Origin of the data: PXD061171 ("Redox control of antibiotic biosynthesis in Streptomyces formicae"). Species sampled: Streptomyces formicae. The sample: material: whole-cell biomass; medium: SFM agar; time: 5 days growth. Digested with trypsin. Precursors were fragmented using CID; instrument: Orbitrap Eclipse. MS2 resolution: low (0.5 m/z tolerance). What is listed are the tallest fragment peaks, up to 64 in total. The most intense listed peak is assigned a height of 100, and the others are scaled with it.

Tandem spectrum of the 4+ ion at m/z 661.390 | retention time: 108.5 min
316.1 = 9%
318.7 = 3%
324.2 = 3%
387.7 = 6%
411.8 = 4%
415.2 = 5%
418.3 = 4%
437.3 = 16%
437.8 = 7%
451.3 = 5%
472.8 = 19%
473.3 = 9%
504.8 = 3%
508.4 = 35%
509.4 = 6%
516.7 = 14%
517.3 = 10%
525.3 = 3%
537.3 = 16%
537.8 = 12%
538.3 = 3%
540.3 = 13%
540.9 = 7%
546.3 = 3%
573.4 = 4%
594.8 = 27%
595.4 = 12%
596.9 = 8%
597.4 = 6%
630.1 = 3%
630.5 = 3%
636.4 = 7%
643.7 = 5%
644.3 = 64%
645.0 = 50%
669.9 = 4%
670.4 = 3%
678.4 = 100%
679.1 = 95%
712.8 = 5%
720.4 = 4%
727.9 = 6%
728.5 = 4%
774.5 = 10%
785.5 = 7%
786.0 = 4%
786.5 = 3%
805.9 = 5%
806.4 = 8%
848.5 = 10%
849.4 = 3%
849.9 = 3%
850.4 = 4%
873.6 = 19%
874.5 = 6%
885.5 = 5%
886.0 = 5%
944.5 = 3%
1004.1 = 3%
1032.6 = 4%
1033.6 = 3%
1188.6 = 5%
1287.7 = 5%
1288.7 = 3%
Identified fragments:
- y1 +K(tmtpro), 451.3
- y2 +G, 508.4
- y3 +Q, 636.4
- y6 +PLW, 1032.6
- y6++, 516.7
- y9++ +PIL, 678.4
- y10++ +V, 727.9
- y11++ +D, 785.5
- y12++ +E, 849.9
- y13++ +A, 885.5
- b1 +(tmtpro)-I, 418.3
- b2 +Q, 546.3
- b4 +DL, 774.5
- b5 +V, 873.6
- b5++, 437.3
- b6 +A, 944.5
- b6++, 472.8
- b7++ +E, 537.3
- b8 +D, 1188.6
- b8++, 594.8
- b9 +V, 1287.7
- b9++, 644.3
- b15++, 1004.1
- y2 isotope, 509.4
- b5 isotope, 874.5
- y6 isotope, 1033.6
- b9 isotope, 1288.7
Candidate: (tmtpro)-IQDLVAEDVPILPLWQGK(tmtpro)
Probability correct: 99%
Calculated monoisotopic mass: 2641.5340 Da | Share of listed intensity explained: 54% | Cleavages seen: 12 of 17 | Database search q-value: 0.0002 | Protein: Putative lipoprotein oligopeptide binding protein (KY5_1458c, A0A291Q4Q0) | Species: Streptomyces formicae